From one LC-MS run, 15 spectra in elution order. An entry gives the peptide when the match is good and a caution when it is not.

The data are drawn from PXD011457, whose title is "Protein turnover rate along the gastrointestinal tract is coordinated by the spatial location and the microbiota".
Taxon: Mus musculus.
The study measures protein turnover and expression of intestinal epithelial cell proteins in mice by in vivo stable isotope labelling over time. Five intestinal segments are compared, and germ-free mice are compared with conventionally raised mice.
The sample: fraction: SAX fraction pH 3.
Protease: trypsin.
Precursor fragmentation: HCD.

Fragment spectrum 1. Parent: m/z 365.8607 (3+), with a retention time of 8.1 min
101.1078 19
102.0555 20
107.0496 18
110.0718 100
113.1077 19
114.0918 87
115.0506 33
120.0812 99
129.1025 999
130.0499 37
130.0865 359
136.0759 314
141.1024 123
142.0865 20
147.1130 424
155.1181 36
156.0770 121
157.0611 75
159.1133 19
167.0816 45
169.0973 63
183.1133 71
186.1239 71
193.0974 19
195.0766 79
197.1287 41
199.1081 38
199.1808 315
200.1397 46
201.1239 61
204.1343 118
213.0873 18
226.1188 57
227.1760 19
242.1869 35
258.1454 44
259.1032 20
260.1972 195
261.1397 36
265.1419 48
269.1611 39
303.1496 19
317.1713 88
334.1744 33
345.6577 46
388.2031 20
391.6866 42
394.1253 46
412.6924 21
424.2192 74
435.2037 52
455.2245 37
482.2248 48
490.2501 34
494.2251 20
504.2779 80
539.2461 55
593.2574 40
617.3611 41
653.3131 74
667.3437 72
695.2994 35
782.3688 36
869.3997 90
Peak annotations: 147.1130: y1 +K | 482.2248: y4 +DGY | 667.3437: y5 +K(+57.02) | 334.1744: y5++ | 782.3688: y6 +D | 391.6866: y6++ | 869.3997: y7 +S | 435.2037: y7++ | 227.1760: b2 +II | 129.1025: y1-H2O | 130.0865: y1-NH3 | 199.1808: a2 | 101.1078: imm(K) | 136.0759: imm(Y)
Best match: IISDK(+57.02)DGYK, probability 0.35; alternatively IISDKD(+57.02)GYK, probability 0.15

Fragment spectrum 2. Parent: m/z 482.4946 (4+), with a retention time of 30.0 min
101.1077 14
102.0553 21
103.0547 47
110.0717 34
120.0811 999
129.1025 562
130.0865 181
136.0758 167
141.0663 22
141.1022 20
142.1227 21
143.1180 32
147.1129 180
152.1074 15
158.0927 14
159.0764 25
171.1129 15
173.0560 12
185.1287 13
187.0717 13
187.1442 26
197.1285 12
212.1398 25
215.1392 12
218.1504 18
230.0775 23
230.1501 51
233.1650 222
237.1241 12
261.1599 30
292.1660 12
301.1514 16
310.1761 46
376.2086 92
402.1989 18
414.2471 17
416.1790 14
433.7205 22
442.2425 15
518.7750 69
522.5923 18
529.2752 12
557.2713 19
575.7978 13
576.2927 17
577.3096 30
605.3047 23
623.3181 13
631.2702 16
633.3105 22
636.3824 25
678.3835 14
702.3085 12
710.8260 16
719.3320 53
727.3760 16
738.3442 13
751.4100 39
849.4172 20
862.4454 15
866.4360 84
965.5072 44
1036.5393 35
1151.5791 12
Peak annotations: 147.1129: y1 +K | 310.1761: y2 +Y | 636.3824: y5 +RGL | 751.4100: y6 +D | 376.2086: y6++ | 866.4360: y7 +D | 433.7205: y7++ | 965.5072: y8 +V | 1036.5393: y9 +A | 518.7750: y9++ | 1151.5791: y10 +N(+0.98) | 576.2927: y10++ | 633.3105: y11++ +N | 719.3320: y13++ +GD | 522.5923: y14+++ +K | 261.1599: b2 +FL | 129.1025: y1-H2O | 130.0865: y1-NH3 | 292.1660: y2-H2O | 849.4172: y7-NH3 | 710.8260: y13-NH3++ | 233.1650: a2 | 143.1180: internal AV-CO | 159.0764: internal N(+0.98)A-CO | 171.1129: internal AV | 173.0560: internal GD | 187.0717: internal N(+0.98)A | 187.1442: internal LT-CO | 197.1285: internal LT-H2O | 212.1398: internal TK-H2O | 215.1392: internal LT | 230.0775: internal DN | 230.1501: internal TK | 301.1514: internal KGD | 402.1989: internal TKGD | 442.2425: internal DRGL | 101.1077: imm(K) | 120.0811: imm(F) | 136.0758: imm(Y)
Best match: FLTKGDNN(+0.98)AVDDRGLYK, probability 0.60; alternatively FLTKGDN(+0.98)NAVDDRGLYK, probability 0.35

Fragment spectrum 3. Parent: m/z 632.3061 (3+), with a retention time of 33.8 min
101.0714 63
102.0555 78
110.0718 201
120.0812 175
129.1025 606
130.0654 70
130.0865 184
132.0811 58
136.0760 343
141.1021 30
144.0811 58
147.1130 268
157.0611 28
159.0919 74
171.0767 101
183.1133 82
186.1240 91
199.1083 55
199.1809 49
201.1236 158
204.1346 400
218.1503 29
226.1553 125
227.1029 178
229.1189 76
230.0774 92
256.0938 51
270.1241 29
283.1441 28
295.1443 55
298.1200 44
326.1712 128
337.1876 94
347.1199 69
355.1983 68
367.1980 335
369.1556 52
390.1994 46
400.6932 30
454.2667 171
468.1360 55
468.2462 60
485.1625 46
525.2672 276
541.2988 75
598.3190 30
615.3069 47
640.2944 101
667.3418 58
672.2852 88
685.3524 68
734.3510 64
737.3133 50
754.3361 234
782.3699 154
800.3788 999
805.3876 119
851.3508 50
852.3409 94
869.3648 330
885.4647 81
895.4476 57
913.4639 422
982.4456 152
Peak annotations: 147.1130: y1 +K | 204.1346: y2 +G | 367.1980: y3 +Y | 468.2462: y4 +T | 525.2672: y5 +G | 640.2944: y6 +N(+0.98) | 754.3361: y7 +N | 869.3648: y8 +D | 982.4456: y9 +L | 226.1553: b2 +KP | 355.1983: b3 +E | 454.2667: b4 +V | 541.2988: b5 +S | 598.3190: b6 +G | 685.3524: b7 +S | 800.3788: b8 +D | 400.6932: b8++ | 913.4639: b9 +I | 129.1025: y1-H2O | 130.0865: y1-NH3 | 186.1240: y2-H2O | 737.3133: y7-NH3 | 369.1556: y7-NH3++ | 851.3508: y8-H2O | 852.3409: y8-NH3 | 337.1876: b3-H2O | 667.3418: b7-H2O | 782.3699: b8-H2O | 895.4476: b9-H2O | 885.4647: a9 | 199.1083: internal PE-CO | 201.1236: internal EV-CO | 227.1029: internal PE | 229.1189: internal EV | 230.0774: internal DN | 326.1712: internal PEV | 347.1199: internal SGSD | 102.0555: imm(E) | 136.0760: imm(Y)
Best match: KPEVSGSDILDNN(+0.98)GTYGK, probability 0.99
Matched intensity: 80% | Cleavages seen: 16 of 17

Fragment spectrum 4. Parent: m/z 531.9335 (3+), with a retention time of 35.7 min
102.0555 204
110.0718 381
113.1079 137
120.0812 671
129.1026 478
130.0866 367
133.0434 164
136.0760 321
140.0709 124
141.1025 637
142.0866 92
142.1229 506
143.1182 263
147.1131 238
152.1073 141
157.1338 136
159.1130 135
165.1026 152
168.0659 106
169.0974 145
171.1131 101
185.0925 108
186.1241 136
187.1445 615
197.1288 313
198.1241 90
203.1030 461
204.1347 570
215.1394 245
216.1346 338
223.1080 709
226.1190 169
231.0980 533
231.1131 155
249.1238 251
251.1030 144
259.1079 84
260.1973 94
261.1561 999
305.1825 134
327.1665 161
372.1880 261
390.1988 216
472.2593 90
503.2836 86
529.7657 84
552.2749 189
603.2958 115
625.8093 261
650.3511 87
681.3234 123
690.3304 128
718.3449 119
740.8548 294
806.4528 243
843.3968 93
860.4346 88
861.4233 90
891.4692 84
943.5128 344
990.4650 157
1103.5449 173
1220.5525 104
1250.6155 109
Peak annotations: 147.1131: y1 +K | 204.1347: y2 +G | 390.1988: y3 +E(+57.02) | 503.2836: y4 +L | 650.3511: y5 +F | 806.4528: y6 +R | 943.5128: y7 +H | 472.2593: y7++ | 1103.5449: y8 +C(+57.02) | 552.2749: y8++ | 1250.6155: y9 +F | 625.8093: y9++ | 690.3304: y10++ +E | 740.8548: y11++ +T | 215.1394: b2 +IT | 129.1026: y1-H2O | 130.0866: y1-NH3 | 186.1241: y2-H2O | 372.1880: y3-H2O | 681.3234: y10-H2O++ | 197.1288: b2-H2O | 187.1445: a2 | 102.0555: imm(E) | 110.0718: imm(H) | 120.0812: imm(F) | 133.0434: imm(C(cam))
Best match: ITEFC(+57.02)HRFLE(+57.02)GK, probability 0.75

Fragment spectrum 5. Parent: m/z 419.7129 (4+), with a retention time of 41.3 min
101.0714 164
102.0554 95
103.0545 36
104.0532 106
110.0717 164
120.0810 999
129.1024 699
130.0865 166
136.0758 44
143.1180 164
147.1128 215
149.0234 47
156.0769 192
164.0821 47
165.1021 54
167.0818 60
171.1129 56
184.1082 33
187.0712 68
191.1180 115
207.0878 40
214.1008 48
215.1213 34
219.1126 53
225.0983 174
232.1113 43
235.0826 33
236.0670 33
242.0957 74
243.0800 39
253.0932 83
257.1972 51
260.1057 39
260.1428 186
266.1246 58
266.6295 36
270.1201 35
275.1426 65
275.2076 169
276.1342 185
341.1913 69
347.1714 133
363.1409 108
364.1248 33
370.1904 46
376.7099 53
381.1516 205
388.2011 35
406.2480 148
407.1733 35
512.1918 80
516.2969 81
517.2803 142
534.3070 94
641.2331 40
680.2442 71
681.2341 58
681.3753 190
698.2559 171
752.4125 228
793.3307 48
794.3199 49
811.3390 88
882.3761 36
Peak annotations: 147.1128: y1 +K | 275.2076: y2 +K | 406.2480: y3 +M | 534.3070: y4 +Q | 681.3753: y5 +F | 341.1913: y5++ | 752.4125: y6 +A | 376.7099: y6++ | 811.3390: b7 | 129.1024: y1-H2O | 130.0865: y1-NH3 | 257.1972: y2-H2O | 516.2969: y4-H2O | 517.2803: y4-NH3 | 793.3307: b7-H2O | 794.3199: b7-NH3 | 143.1180: internal GL-CO | 171.1129: internal GL | 187.0712: internal EG | 191.1180: internal AF-CO | 219.1126: internal AF | 225.0983: internal N(+0.98)H-CO | 232.1113: internal QM-CO | 253.0932: internal N(+0.98)H | 260.1057: internal QM | 260.1428: internal MK | 266.1246: internal HQ | 276.1342: internal FQ | 347.1714: internal AFQ | 381.1516: internal N(+0.98)HQ | 388.2011: internal QMK | 407.1733: internal FQM | 512.1918: internal N(+0.98)HQM | 101.0714: imm(Q) | 102.0554: imm(E) | 104.0532: imm(M) | 110.0717: imm(H) | 120.0810: imm(F)
Best match: LN(+0.98)HQMEGLAFQMKK, probability 0.80; alternatively LNHQ(+0.98)MEGLAFQMKK, probability 0.10

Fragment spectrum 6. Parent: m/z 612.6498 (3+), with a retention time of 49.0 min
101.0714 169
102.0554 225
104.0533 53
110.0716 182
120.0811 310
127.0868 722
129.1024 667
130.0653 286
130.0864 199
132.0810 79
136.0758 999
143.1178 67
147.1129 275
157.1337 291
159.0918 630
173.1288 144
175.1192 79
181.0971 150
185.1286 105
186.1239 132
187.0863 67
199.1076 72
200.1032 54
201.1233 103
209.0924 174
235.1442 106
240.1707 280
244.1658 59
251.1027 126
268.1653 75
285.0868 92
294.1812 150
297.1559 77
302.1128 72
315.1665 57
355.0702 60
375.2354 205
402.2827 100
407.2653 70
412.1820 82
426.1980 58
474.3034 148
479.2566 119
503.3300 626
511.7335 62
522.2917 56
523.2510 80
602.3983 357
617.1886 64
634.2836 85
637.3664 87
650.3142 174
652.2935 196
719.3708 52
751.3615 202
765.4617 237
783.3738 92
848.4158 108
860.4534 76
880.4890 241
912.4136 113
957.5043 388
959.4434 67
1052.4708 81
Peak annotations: 147.1129: y1 +K | 402.2827: y3 +VR | 503.3300: y4 +T | 602.3983: y5 +V | 765.4617: y6 +Y | 880.4890: y7 +D | 129.1024: y1-H2O | 130.0864: y1-NH3 | 209.0924: b2-H2O | 523.2510: b5-H2O | 652.2935: b6-H2O | 751.3615: b7-H2O | 1052.4708: b9-H2O | 102.0554: a1 | 199.1076: a2 | 173.1288: internal VT-CO | 186.1239: internal GK | 201.1233: internal VT | 297.1559: internal EGK-H2O | 302.1128: internal WD | 315.1665: internal EGK | 136.0758: imm(Y) | 159.0918: imm(W)
Best match: EPEGKEVWDYVTVRK with an M+1 precursor, probability 0.90
Matched intensity: 51% | Cleavages seen: 6 of 14

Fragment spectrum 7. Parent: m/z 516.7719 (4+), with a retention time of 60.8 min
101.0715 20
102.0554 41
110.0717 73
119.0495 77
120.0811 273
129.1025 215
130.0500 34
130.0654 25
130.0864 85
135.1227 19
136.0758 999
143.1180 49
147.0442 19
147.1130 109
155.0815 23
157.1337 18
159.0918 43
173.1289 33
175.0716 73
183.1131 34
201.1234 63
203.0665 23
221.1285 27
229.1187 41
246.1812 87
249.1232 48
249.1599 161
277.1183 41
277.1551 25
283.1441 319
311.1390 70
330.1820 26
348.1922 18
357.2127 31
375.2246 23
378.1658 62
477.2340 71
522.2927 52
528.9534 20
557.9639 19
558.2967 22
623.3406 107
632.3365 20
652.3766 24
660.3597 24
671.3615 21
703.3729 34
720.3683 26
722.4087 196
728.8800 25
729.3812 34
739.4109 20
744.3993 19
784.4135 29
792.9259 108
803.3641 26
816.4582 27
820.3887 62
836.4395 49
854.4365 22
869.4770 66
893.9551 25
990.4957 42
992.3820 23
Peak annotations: 147.1130: y1 +K | 660.3597: y5 | 820.3887: y6 +C(+57.02) | 990.4957: y8 +GL | 744.3993: y12++ | 792.9259: y13++ +P | 528.9534: y13+++ | 836.4395: y14++ +S | 557.9639: y14+++ | 893.9551: y15++ +D | 277.1551: b2 +YL | 129.1025: y1-H2O | 130.0864: y1-NH3 | 803.3641: y6-NH3 | 671.3615: y11-NH3++ | 784.4135: y13-NH3++ | 249.1599: a2 | 175.0716: internal DS-CO | 201.1234: internal LD-CO | 203.0665: internal DS | 229.1187: internal LD | 652.3766: internal PERLVG | 102.0554: imm(E) | 136.0758: imm(Y) | 159.0918: imm(W) | 558.2967: y14+++ isotope
Best match: YLDSPERLVGLC(+57.02)GRWNK with an M+1 precursor, probability 0.90
Matched intensity: 52% | Cleavages seen: 8 of 16

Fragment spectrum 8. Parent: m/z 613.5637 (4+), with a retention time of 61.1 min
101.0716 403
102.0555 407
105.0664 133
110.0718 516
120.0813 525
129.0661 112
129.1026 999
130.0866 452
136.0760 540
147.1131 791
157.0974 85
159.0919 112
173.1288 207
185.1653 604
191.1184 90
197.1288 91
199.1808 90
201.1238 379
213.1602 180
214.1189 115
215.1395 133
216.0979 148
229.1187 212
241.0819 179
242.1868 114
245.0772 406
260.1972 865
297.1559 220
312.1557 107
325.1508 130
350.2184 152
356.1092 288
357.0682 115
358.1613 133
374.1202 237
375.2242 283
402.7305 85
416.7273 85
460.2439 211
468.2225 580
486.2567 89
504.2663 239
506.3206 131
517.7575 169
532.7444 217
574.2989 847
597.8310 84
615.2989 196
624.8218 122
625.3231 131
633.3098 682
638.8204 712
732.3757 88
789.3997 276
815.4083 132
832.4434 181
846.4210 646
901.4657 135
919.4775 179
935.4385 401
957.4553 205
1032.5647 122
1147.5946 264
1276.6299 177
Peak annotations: 147.1131: y1 +K | 260.1972: y2 +L | 375.2242: y3 +D | 504.2663: y4 +E | 633.3098: y5 +E | 732.3757: y6 +V | 789.3997: y7 +G | 846.4210: y8 +G | 213.1602: b2 +IV | 350.2184: b3 +H | 506.3206: b4 +R | 832.4434: b6 +YY | 416.7273: b6++ | 919.4775: b7 +S | 460.2439: b7++ | 1032.5647: b8 +L | 1147.5946: b9 +D | 574.2989: b9++ | 1276.6299: b10 +E | 638.8204: b10++ | 129.1026: y1-H2O | 130.0866: y1-NH3 | 242.1868: y2-H2O | 486.2567: y4-H2O | 615.2989: y5-H2O | 957.4553: y9-NH3 | 901.4657: b7-H2O | 185.1653: a2 | 157.0974: internal GV | 173.1288: internal SL-CO | 201.1238: internal SL | 214.1189: internal GGV | 216.0979: internal SQ | 229.1187: internal LD | 245.0772: internal DE | 356.1092: internal EED-H2O | 358.1613: internal LDE | 374.1202: internal EED | 101.0716: imm(Q) | 102.0555: imm(E) | 110.0718: imm(H) | 136.0760: imm(Y)
Best match: IVHRYYSLDELSQGGVEEDLK with an M+1 precursor, probability 0.99
Matched intensity: 78% | Cleavages seen: 16 of 20

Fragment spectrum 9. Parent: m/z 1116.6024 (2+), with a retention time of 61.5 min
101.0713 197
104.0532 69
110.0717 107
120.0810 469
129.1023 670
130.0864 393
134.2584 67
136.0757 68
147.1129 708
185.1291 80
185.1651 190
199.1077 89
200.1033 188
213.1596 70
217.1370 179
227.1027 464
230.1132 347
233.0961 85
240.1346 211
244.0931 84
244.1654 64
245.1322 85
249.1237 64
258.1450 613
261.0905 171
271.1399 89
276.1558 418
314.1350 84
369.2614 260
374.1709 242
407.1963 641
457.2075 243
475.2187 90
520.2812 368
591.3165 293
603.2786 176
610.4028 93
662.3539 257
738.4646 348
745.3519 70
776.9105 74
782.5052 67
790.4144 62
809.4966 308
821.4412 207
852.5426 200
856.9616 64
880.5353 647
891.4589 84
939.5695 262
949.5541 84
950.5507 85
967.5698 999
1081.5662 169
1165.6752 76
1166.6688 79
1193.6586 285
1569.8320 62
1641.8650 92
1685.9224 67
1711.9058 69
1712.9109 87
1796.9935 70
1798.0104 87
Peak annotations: 147.1129: y1 +K | 276.1558: y2 +E | 407.1963: y3 +M | 520.2812: y4 +I | 591.3165: y5 +A | 662.3539: y6 +A | 790.4144: y7 +Q | 891.4589: y8 +T | 213.1596: b2 +VI | 369.2614: b3 +R | 610.4028: b5 +QL | 738.4646: b6 +Q | 809.4966: b7 +A | 880.5353: b8 +A | 967.5698: b9 +S | 1193.6586: b11 +PE | 1569.8320: b14 +FTQ | 1711.9058: b16 +AA | 129.1023: y1-H2O | 130.0864: y1-NH3 | 258.1450: y2-H2O | 949.5541: b9-H2O | 950.5507: b9-NH3 | 776.9105: b14-NH3++ | 185.1651: a2 | 852.5426: a8 | 939.5695: a9 | 1165.6752: a11 | 185.1291: internal AI | 199.1077: internal PE-CO | 200.1033: internal QA | 217.1370: internal IM-CO | 227.1027: internal PE | 230.1132: internal TQ | 233.0961: internal ME-CO | 245.1322: internal IM | 249.1237: internal FT | 261.0905: internal ME | 271.1399: internal QAA | 314.1350: internal SPE | 374.1709: internal PEF | 475.2187: internal PEFT | 603.2786: internal PEFTQ | 101.0713: imm(Q) | 104.0532: imm(M) | 120.0810: imm(F) | 1166.6688: a11 isotope | 1712.9109: b16 isotope
Best match: VIRQLQAASPEFTQAAIMEK with an M+1 precursor, probability 0.99
Matched intensity: 87% | Cleavages seen: 16 of 19

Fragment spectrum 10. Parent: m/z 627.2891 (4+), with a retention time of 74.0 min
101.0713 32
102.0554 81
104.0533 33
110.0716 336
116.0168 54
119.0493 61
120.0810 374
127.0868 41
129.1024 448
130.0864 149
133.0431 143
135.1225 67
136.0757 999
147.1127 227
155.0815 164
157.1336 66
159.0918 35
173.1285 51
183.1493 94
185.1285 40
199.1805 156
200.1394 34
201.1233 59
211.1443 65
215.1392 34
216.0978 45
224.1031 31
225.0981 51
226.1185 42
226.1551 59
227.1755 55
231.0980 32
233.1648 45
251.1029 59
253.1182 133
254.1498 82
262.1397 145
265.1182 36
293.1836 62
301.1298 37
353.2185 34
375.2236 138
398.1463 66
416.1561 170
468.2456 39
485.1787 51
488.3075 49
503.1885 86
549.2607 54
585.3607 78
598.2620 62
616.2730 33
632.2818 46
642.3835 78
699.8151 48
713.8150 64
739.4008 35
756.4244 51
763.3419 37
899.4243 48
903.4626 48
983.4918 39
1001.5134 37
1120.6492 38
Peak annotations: 147.1127: y1 +K | 262.1397: y2 +D | 375.2236: y3 +L | 488.3075: y4 +I | 585.3607: y5 +P | 293.1836: y5++ | 642.3835: y6 +G | 756.4244: y7 +N | 416.1561: b3 +DYH | 503.1885: b4 +S | 616.2730: b5 +L | 763.3419: b6 +F | 632.2818: b10++ | 713.8150: b11++ +Y | 129.1024: y1-H2O | 130.0864: y1-NH3 | 739.4008: y7-NH3 | 899.4243: y8-NH3 | 398.1463: b3-H2O | 485.1787: b4-H2O | 598.2620: b5-H2O | 251.1029: a2 | 127.0868: internal GP-CO | 155.0815: internal GP | 173.1285: internal SL-CO | 183.1493: internal PI-CO | 199.1805: internal IL-CO | 201.1233: internal SL | 211.1443: internal PI | 225.0981: internal HS | 227.1755: internal IL | 301.1298: internal YH | 110.0716: imm(H) | 120.0810: imm(F) | 133.0431: imm(C(cam)) | 136.0757: imm(Y)
Best match: DYHSLFSPRC(+57.02)YYC(+57.02)NGPILDK with an M+1 precursor, probability 0.99
Matched intensity: 78% | Cleavages seen: 13 of 19

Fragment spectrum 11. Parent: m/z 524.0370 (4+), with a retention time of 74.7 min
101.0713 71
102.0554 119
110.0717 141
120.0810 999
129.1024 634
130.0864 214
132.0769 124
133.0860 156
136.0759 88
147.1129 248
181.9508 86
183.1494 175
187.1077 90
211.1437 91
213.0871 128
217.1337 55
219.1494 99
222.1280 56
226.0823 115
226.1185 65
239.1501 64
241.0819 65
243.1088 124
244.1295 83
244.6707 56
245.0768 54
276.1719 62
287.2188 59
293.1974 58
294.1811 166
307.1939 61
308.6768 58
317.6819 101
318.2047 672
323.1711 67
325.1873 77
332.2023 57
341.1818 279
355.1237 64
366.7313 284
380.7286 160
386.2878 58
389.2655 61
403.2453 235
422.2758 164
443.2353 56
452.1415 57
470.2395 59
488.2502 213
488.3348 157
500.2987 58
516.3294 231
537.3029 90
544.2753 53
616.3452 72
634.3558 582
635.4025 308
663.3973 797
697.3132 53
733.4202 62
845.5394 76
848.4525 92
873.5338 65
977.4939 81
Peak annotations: 147.1129: y1 +K | 294.1811: y2 +F | 422.2758: y3 +K | 537.3029: y4 +D | 634.3558: y5 +P | 317.6819: y5++ | 733.4202: y6 +V | 848.4525: y7 +D | 977.4939: y8 +E | 403.2453: b3 +FVR | 516.3294: b4 +L | 663.3973: b5 +F | 332.2023: b5++ | 380.7286: b6++ +P | 873.5338: b7 +L | 129.1024: y1-H2O | 130.0864: y1-NH3 | 276.1719: y2-H2O | 616.3452: y5-H2O | 308.6768: y5-H2O++ | 544.2753: y9-H2O++ | 219.1494: a2 | 488.3348: a4 | 635.4025: a5 | 845.5394: a7 | 183.1494: internal PL-CO | 211.1437: internal PL | 213.0871: internal PD | 243.1088: internal NQ | 244.1295: internal DK | 245.0768: internal ED | 325.1873: internal PLN | 341.1818: internal PDK | 488.2502: internal PDKF | 697.3132: internal PLNQED | 101.0713: imm(Q) | 102.0554: imm(E) | 120.0810: imm(F)
Best match: FVRLFPLNQEDVPDKFK with an M+1 precursor, probability 0.99
Matched intensity: 73% | Cleavages seen: 13 of 16

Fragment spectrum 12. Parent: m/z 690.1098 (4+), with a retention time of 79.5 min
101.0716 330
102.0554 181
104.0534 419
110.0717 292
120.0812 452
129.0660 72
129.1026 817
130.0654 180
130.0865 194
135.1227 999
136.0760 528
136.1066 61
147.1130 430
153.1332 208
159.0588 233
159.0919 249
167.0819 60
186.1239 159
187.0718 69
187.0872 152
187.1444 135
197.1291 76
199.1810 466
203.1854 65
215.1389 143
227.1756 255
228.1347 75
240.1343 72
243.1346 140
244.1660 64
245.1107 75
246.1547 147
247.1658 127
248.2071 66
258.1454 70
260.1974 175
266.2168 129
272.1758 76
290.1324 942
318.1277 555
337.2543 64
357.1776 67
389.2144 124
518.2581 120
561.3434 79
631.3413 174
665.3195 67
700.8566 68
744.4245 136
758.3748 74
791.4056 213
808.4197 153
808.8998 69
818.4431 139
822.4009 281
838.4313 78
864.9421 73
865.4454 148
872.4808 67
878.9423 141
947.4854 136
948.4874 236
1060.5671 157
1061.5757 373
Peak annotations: 147.1130: y1 +K | 389.2144: y3 +NQ | 518.2581: y4 +E | 631.3413: y5 +L | 744.4245: y6 +L | 872.4808: y7 +Q | 665.3195: b10++ | 758.3748: b12++ +VS | 822.4009: b13++ +Q | 878.9423: b14++ +L | 129.1026: y1-H2O | 130.0865: y1-NH3 | 258.1454: y2-NH3 | 948.4874: y16-H2O++ | 101.0716: a1 | 102.0554: imm(E)
Best match: QRC(+57.02)LEREQQTVSQLQQLLENQK with an M+1 precursor, probability 0.90
Matched intensity: 26% | Cleavages seen: 10 of 21

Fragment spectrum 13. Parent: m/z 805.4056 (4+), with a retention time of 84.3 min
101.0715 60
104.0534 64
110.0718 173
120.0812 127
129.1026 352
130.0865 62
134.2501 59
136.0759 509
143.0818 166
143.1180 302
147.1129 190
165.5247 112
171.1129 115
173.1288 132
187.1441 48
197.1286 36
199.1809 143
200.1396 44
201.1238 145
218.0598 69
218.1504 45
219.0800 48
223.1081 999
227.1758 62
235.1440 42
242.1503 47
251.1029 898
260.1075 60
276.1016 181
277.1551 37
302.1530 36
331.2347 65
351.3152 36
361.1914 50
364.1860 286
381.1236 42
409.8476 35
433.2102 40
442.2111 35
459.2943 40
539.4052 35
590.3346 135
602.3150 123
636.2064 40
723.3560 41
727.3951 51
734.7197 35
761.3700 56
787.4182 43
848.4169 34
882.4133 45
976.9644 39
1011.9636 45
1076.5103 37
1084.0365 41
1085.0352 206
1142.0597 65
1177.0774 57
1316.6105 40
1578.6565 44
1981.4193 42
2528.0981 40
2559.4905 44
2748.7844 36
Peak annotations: 147.1129: y1 +K | 218.1504: y2 +A | 331.2347: y3 +L | 459.2943: y4 +Q | 590.3346: y5 +M | 727.3951: y6 +H | 1084.0365: y19++ | 251.1029: b2 +SY | 364.1860: b3 +L | 129.1026: y1-H2O | 130.0865: y1-NH3 | 200.1396: y2-H2O | 201.1238: y2-NH3 | 976.9644: y17-H2O++ | 223.1081: a2 | 143.1180: internal GI-CO | 171.1129: internal GI | 197.1286: internal PV | 199.1809: internal LL-CO | 219.0800: internal SM | 227.1758: internal LL | 242.1503: internal QL | 260.1075: internal MQ | 276.1016: internal SMG | 277.1551: internal YL | 302.1530: internal MGI | 101.0715: imm(Q) | 104.0534: imm(M) | 110.0718: imm(H) | 136.0759: imm(Y)
Best match: SYLLSMGIANPVTRETYGSGTQYHMQLAK with an M+2 precursor, probability 0.80; alternatively SYLLSMGIAN(+0.98)PVTRETYGSGTQYHMQLAK with an M+1 precursor, probability 0.10

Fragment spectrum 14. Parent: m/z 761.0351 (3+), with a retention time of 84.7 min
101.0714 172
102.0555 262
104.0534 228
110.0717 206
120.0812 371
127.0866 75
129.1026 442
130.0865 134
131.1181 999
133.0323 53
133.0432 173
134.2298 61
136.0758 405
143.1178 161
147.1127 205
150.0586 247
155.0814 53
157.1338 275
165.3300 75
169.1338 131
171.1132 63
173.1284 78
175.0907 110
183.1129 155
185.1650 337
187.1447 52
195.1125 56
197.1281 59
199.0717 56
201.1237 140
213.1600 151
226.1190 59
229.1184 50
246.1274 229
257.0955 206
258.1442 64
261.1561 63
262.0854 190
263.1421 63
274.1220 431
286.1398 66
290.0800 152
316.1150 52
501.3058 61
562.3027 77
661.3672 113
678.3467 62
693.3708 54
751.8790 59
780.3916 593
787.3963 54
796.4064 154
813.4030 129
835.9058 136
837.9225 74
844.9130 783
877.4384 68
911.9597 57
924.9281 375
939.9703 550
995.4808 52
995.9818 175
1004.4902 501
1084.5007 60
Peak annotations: 150.0586: y1 +M | 263.1421: y2 +L | 837.9225: y14++ | 939.9703: y16++ +GF | 1004.4902: y17++ +E | 1084.5007: y18++ +C(+57.02) | 274.1220: b2 +LC(+57.02) | 995.4808: y17-H2O++ | 995.9818: y17-NH3++ | 246.1274: a2 | 286.1398: internal N(+0.98)GL | 101.0714: imm(Q) | 102.0555: imm(E) | 104.0534: imm(M) | 120.0812: imm(F) | 133.0432: imm(C(cam))
Best match: LC(+57.02)EGFNEVLRQC(+57.02)RIAN(+0.98)GLM, probability 0.80; alternatively LC(+57.02)EGFN(+0.98)EVLRQC(+57.02)RIANGLM, probability 0.05

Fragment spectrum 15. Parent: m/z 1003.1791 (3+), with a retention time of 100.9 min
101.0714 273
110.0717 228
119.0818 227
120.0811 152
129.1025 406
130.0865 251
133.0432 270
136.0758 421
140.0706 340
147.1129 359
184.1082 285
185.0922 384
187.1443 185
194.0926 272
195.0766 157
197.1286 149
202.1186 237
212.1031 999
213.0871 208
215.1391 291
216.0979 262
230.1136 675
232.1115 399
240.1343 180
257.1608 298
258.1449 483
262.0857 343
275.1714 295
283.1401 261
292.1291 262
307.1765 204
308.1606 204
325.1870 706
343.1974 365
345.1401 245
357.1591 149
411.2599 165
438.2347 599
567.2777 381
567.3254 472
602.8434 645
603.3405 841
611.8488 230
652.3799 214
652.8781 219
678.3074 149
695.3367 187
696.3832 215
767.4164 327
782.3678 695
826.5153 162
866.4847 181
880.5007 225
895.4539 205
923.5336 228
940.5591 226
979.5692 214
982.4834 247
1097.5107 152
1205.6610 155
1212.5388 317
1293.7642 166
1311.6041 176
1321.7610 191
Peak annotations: 147.1129: y1 +K | 275.1714: y2 +Q | 438.2347: y3 +Y | 567.2777: y4 +E | 695.3367: y5 +Q | 782.3678: y6 +S | 895.4539: y7 +L | 982.4834: y8 +S | 1097.5107: y9 +D | 1212.5388: y10 +D | 1311.6041: y11 +V | 230.1136: b2 +QT | 343.1974: b3 +I | 826.5153: b7 | 940.5591: b8 +N | 611.8488: b11++ +PNA | 1321.7610: b12 +V | 129.1025: y1-H2O | 130.0865: y1-NH3 | 257.1608: y2-H2O | 258.1449: y2-NH3 | 678.3074: y5-NH3 | 212.1031: b2-H2O | 213.0871: b2-NH3 | 325.1870: b3-H2O | 923.5336: b8-NH3 | 567.3254: b10-H2O++ | 1205.6610: b11-NH3 | 602.8434: b11-H2O++ | 603.3405: b11-NH3++ | 652.3799: b12-H2O++ | 101.0714: a1 | 202.1186: a2 | 1293.7642: a12 | 187.1443: internal TI-CO | 197.1286: internal TI-H2O | 215.1391: internal TI | 216.0979: internal SQ | 262.0857: internal TC(+57.02) | 283.1401: internal PNA | 292.1291: internal YQ | 345.1401: internal SQE | 133.0432: imm(C(cam)) | 136.0758: imm(Y) | 652.8781: b12-H2O++ isotope
Best match: QTIITLRNPNAVLTC(+57.02)VDDSLSQEYQK with an M+1 precursor, probability 0.99
Matched intensity: 77% | Cleavages seen: 17 of 25